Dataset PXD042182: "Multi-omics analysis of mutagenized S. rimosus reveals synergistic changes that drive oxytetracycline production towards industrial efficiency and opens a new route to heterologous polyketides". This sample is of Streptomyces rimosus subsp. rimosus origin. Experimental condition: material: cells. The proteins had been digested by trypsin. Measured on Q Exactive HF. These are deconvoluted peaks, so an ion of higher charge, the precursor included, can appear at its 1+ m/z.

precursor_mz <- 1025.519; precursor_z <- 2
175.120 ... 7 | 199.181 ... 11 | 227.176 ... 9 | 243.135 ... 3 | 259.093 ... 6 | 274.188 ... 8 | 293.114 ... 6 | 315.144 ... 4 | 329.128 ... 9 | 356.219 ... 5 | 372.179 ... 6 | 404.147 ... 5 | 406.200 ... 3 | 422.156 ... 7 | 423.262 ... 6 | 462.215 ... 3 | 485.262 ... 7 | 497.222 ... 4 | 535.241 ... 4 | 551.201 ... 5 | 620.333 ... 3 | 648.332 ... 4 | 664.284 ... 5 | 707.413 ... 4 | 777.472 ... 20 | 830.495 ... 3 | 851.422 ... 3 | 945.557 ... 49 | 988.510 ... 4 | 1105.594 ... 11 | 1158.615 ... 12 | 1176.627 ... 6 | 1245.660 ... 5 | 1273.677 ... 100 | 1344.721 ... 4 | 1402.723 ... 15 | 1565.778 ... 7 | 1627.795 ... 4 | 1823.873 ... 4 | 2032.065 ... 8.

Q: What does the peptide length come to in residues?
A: 18 residues.

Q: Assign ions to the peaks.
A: a2 at 199.181, b2 at 227.176, int(IE) at 243.135, int(EE) at 259.093, int(EY) at 293.114, int(PAC(cam)) at 329.128, b3 at 356.219, int(IEE) at 372.179, int(EEY-H2O) at 404.147, int(EEY) at 422.156, y4 at 423.262, b4 at 485.262, int(PAC(cam)PA) at 497.222, int(IEEY) at 535.241, int(EEYE) at 551.201, a5 at 620.333, b5 at 648.332, y7 at 777.472, y8-H2O at 830.495, y9 at 945.557, y10 at 1105.594, y11-H2O at 1158.615, y11 at 1176.627, y12 at 1273.677, y13 at 1402.723, y14 at 1565.778, b14 at 1627.795, y16 at 1823.873

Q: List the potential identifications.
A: LIEEYEPAC(cam)PAPTRPPIP
Match confidence: 99%

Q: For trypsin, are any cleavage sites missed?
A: Missed sites: 0.